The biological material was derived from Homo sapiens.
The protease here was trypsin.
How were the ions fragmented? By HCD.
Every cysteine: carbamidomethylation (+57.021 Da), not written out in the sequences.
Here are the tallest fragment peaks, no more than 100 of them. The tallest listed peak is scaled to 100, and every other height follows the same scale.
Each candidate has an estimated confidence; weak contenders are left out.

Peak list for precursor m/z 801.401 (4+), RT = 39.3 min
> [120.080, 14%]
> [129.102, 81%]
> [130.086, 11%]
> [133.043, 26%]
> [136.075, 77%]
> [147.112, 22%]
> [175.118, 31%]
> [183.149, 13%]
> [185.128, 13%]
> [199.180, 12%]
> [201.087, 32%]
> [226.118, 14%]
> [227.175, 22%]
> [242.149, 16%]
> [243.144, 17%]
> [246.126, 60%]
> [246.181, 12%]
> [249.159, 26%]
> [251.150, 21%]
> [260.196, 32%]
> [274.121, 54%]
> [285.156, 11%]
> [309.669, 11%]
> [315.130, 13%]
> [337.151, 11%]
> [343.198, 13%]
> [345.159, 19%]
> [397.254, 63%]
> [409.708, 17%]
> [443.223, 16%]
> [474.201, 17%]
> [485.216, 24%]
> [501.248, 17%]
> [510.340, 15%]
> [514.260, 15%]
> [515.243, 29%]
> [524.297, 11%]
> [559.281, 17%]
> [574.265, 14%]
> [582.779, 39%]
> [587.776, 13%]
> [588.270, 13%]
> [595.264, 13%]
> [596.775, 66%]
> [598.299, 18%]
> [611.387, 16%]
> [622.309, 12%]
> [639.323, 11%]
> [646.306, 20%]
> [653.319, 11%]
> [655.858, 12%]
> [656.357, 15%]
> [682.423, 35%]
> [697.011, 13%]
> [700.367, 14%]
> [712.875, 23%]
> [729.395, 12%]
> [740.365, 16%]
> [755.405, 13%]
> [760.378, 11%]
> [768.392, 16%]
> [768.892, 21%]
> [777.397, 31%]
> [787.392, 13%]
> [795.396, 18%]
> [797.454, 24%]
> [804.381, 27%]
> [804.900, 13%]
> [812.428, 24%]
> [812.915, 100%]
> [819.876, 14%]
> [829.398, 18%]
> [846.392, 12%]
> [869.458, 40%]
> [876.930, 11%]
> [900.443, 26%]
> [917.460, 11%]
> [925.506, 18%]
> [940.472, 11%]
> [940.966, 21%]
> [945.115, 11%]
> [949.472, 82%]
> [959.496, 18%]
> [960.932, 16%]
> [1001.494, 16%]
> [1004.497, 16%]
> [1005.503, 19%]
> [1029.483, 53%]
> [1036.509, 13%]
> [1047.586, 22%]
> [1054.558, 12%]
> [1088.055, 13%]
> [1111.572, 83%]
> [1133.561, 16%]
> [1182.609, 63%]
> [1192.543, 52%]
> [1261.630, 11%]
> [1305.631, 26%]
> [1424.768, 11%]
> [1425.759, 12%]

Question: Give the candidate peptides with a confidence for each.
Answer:
  KVDKNDEAEYICIAENKAGEQDATIHLK, probability 99%

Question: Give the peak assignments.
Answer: 129.102 y1-H2O, 130.086 y1-NH3, 133.043 Imm-C(cam), 136.075 Imm-Y, 147.112 y1, 185.128 IA internal, 201.087 EA internal, 243.144 KN internal, 246.126 IC-CO internal, 251.150 IH internal, 260.196 y2, 274.121 IC internal, 315.130 AEN internal, 343.198 b3, 345.159 CIA internal, 397.254 y3, 443.223 AENK internal, 474.201 CIAE internal, 510.340 y4, 515.243 b9²⁺, 587.776 b10-H2O²⁺, 588.270 b10-NH3²⁺, 596.775 b10²⁺, 611.387 y5, 653.319 b11²⁺, 655.858 y12²⁺, 656.357 y12²⁺ iso1, 682.423 y6, 700.367 b6, 712.875 y13²⁺, 768.892 y14-NH3²⁺, 777.397 y14²⁺, 797.454 y7, 812.915 y15²⁺, 829.398 b7, 869.458 y16²⁺, 900.443 b8, 925.506 y8, 940.472 y17-H2O²⁺, 940.966 y17-NH3²⁺, 949.472 y17²⁺, 1001.494 a9, 1029.483 b9, 1054.558 y9, 1111.572 y10, 1182.609 y11, 1192.543 b10, 1305.631 b11

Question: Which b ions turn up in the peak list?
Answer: b3, b6, b7, b8, b9, b10 and b11.